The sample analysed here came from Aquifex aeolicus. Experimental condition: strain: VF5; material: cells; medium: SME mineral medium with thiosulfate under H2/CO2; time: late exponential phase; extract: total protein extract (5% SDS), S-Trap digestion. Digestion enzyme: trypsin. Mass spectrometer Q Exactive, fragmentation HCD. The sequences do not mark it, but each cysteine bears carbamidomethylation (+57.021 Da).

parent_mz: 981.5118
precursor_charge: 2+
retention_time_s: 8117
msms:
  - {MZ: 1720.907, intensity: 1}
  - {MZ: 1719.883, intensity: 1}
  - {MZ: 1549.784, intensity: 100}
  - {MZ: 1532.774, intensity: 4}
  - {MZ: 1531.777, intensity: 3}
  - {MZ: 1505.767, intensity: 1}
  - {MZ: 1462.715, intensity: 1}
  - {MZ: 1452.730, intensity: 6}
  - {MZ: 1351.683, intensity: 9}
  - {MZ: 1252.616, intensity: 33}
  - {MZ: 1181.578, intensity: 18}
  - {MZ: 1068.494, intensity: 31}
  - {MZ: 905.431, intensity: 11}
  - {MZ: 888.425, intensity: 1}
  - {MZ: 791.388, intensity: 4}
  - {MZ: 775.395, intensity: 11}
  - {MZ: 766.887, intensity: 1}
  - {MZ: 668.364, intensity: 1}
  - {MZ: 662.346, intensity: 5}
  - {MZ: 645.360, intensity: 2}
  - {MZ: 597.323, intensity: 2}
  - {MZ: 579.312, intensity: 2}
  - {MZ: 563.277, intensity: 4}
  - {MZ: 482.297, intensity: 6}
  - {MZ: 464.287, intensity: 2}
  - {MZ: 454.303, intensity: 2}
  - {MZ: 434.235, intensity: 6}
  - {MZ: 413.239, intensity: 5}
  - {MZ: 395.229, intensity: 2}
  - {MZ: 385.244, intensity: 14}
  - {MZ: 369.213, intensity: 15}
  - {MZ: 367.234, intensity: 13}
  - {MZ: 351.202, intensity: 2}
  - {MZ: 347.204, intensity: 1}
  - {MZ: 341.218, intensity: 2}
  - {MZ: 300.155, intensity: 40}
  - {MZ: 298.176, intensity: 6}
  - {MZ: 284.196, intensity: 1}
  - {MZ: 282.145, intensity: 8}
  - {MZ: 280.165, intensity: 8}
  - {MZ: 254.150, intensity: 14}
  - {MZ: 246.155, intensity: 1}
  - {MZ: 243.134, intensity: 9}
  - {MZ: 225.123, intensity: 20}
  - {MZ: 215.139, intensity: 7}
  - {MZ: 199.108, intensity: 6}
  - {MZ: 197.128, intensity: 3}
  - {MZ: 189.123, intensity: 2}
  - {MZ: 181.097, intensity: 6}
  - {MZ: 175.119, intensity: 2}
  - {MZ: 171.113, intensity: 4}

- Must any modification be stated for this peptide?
  No modification to report.

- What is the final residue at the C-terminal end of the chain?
  Arginine (R)

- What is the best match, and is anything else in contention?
  ELGIPTVAIYNEVESTAR (99%)

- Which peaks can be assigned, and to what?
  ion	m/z
LG internal	171.113
y1	175.119
PT-H2O internal	181.097
PT internal	199.108
a2	215.139
b2-H2O	225.123
b2	243.134
y2	246.155
PTV-H2O internal	280.165
b3-H2O	282.145
LGI internal	284.196
PTV internal	298.176
b3	300.155
y3	347.204
GIPT internal	369.213
a4	385.244
b4-H2O	395.229
b4	413.239
y4	434.235
PTVAI internal	482.297
y5	563.277
PTVAIY internal	645.360
y6	662.346
y14-NH3(2+)	766.887
y14(2+)	775.395
y7	791.388
y8	905.431
y9	1068.494
y10	1181.578
y11	1252.616
y12	1351.683
y13	1452.730
y14-H2O	1531.777
y14-H2O M+1	1532.774
y14	1549.784
y16	1719.883